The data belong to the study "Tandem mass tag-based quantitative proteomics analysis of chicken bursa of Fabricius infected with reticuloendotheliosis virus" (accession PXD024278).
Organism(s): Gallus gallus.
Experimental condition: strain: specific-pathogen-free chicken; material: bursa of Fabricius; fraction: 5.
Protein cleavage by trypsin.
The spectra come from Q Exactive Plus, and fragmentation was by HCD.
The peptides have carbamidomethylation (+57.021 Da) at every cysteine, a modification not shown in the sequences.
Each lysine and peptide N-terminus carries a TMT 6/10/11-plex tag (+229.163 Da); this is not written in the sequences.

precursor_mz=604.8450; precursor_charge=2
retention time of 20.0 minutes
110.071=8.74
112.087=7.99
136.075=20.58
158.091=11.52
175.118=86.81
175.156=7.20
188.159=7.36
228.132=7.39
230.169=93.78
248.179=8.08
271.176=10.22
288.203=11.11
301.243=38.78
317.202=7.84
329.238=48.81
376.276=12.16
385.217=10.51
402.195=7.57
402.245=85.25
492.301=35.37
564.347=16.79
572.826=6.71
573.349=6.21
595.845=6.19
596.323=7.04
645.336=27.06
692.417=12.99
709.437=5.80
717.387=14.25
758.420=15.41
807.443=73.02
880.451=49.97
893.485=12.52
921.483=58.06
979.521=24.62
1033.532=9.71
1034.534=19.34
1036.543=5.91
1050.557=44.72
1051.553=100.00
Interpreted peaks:
112.087,imm. R-NH3
136.075,imm. Y
158.091,y1-NH3
175.118,y1
228.132,NI internal
230.169,cleaved tag
271.176,y2-NH3
288.203,y2
301.243,a1
329.238,b1
385.217,y3-NH3
402.245,y3
492.301,b2
595.845,precursor-H2O++
692.417,b4
717.387,y6
807.443,b5
880.451,y7
893.485,a6
921.483,b6
Assignment: VYLSDNIR - 0.90 or VYLSDNLR - 0.10
Mods: only the fixed ones
Formula: C51[13C]4H90N13[15N]O16
Calculated monoisotopic mass: 1207.6764 Da
Error: -0.8 ppm
Share of listed intensity explained: 67%
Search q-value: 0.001
Residues whose order the peaks leave open: L3-S4